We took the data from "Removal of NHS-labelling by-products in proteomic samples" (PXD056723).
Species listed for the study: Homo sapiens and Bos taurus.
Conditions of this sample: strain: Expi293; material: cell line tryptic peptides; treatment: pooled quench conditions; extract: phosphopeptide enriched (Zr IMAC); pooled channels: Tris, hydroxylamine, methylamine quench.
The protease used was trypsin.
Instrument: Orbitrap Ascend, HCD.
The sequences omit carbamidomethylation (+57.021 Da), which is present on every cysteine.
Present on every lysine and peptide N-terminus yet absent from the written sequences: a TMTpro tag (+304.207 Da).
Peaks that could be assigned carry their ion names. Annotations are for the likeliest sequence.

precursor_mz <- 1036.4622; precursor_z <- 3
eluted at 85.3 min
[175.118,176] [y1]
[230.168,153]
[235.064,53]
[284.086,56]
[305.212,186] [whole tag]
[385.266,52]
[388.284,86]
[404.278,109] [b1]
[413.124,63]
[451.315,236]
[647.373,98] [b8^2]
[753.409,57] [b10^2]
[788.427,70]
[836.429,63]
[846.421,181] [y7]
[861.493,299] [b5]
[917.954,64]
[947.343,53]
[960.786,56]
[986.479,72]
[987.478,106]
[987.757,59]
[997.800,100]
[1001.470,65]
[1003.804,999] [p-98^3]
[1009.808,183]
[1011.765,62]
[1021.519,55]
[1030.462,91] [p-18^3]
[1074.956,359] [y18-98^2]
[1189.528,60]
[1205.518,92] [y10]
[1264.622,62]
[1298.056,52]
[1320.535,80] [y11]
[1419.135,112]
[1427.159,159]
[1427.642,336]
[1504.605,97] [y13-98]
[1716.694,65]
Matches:
* VTLQDYRLPDS[Phospho]DDDEDEETAIQR (confidence 90%)
Modified residues: phosphorylation on S11; Elemental formula: C120[13C]7H201N32[15N]2O54P; Precursor mass error: -9.4 ppm; Explained intensity: 53%; Cleavages seen: 8 of 22; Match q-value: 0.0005; Taxon: Homo sapiens; Neutral mass: 3106.365 Da